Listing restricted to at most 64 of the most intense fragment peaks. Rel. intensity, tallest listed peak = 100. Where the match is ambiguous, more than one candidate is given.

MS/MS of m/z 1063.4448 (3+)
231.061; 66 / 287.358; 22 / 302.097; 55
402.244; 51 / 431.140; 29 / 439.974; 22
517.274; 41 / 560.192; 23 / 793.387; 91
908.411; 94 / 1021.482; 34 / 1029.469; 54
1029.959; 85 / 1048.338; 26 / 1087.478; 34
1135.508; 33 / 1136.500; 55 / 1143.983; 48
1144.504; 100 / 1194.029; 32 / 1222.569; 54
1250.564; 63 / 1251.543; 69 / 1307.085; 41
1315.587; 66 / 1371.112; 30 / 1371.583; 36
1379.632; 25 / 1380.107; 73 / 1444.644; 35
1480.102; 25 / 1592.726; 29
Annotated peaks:
  402.244 y3 +LNR
  517.274 y4 +D
  793.387 y6 +FE
  908.411 y7 +D
  1021.482 y8 +L
  1222.569 y10 +SN
  1029.469 y17 2+
  1143.983 y19 2+ +ND
  1250.564 y21 2+ +NV
  231.061 b2 +DD
  302.097 b3 +A
  431.140 b4 +E
  560.192 b5 +E
Matches:
- DDAEEENVNDYREDNSASNLDFEDLNR (high)
Calculated monoisotopic mass: 3187.3086 Da
Explained intensity: 46%
Bonds covered: 13 of 26
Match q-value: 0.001
Source protein: IST1 homolog (RvY_18283-1, A0A1D1W8J5)
Organism: Ramazzottius varieornatus
Neutral mass: 3187.313 Da

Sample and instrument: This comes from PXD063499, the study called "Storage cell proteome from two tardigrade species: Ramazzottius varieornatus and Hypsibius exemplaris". Organisms in this study: Ramazzottius varieornatus and Hypsibius exemplaris. Experimental condition: material: storage cells; treatment: starved 48 h. The peptides result from digestion with trypsin. Acquisition: HCD on Orbitrap Exploris 480.